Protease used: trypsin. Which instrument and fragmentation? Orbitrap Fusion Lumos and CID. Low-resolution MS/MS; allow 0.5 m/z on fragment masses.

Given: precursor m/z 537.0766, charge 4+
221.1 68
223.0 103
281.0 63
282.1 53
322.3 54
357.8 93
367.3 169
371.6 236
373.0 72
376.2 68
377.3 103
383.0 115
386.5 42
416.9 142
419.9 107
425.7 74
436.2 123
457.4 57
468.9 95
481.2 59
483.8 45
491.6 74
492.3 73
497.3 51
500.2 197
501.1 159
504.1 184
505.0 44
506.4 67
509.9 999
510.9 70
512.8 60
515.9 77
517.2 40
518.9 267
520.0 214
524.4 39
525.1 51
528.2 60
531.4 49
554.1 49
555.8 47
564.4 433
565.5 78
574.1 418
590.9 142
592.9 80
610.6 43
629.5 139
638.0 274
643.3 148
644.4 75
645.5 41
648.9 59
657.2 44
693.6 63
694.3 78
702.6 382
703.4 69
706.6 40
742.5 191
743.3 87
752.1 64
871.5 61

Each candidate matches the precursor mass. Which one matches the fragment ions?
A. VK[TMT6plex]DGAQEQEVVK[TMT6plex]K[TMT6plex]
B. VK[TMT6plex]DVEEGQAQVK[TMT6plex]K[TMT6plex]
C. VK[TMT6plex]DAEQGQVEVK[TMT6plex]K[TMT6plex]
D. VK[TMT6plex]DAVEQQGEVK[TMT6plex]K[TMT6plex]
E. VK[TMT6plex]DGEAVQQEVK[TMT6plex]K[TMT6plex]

Final answer: D, VK[TMT6plex]DAVEQQGEVK[TMT6plex]K[TMT6plex]. Matched b and y ions per candidate: 10 for A, 12 for B, 14 for C, 26 for D and 13 for E.

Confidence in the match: secure
Peak annotations:
ion	m/z
y1	376.2
y2^2+	367.3
y3^2+	416.9
y5^2+	509.9
y6^2+	574.1
y6^3+	383.0
y7^2+	638.0
y8^2+	702.6
y8^3+	468.9
y9^2+	752.1
b2	457.4
b4	643.3
b5	742.5
b6	871.5
b6^2+	436.2
b7^2+	500.2
b8^2+	564.4
b9^2+	592.9
b12^3+	590.9
b4 isotope	644.4
b5 isotope	743.3